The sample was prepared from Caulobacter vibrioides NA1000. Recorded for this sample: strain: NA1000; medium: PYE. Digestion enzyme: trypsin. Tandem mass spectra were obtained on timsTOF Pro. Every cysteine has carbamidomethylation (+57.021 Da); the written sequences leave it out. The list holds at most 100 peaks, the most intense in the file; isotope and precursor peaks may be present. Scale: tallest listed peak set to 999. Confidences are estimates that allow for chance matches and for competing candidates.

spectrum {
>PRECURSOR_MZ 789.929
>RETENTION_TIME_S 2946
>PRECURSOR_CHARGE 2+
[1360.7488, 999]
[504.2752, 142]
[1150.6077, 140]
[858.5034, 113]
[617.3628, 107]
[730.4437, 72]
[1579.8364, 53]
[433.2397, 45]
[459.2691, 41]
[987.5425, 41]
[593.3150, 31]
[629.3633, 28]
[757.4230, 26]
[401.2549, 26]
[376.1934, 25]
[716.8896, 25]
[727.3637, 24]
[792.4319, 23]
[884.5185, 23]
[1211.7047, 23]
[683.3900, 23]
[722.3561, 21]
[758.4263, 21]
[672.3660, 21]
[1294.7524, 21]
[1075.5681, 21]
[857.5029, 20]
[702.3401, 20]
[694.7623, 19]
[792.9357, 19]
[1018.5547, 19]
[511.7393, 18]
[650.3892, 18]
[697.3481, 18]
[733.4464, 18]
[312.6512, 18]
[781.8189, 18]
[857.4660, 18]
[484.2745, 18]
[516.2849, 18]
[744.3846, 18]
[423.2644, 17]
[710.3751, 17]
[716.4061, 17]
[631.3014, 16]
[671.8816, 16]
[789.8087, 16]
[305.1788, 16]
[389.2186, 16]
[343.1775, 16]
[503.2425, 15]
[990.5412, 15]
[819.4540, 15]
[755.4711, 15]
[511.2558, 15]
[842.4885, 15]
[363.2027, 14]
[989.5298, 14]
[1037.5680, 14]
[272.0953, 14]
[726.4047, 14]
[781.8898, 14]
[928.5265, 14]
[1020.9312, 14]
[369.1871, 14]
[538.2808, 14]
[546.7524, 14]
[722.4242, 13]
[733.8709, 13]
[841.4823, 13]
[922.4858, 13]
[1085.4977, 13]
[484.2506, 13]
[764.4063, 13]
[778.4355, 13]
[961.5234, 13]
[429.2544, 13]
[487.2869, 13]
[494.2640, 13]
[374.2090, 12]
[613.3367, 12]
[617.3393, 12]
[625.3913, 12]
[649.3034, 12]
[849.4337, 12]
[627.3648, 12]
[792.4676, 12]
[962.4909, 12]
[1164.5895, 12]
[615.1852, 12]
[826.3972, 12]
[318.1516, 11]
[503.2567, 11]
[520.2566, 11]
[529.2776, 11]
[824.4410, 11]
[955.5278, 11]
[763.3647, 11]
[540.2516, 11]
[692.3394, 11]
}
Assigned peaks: {"305.1788": "y3", "374.2090": "int. PLY", "401.2549": "a4", "429.2544": "b4", "433.2397": "y5", "484.2745": "int. EQLL", "504.2752": "y6", "617.3628": "y7", "671.8816": "y13-H2O++", "672.3660": "y13-NH3++", "716.4061": "y14++", "730.4437": "y8", "841.4823": "y9-NH3", "858.5034": "y9", "962.4909": "b8", "987.5425": "y10", "1075.5681": "b9", "1150.6077": "y11", "1360.7488": "y13"}
Putative peptide: FAPLYEQLLAAGGTK (0.99)
Modified residues: none; Theoretical neutral mass: 1577.8453 Da; Backbone bonds with an ion: 10 of 14; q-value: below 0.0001; Precursor neutral mass: 1577.843 Da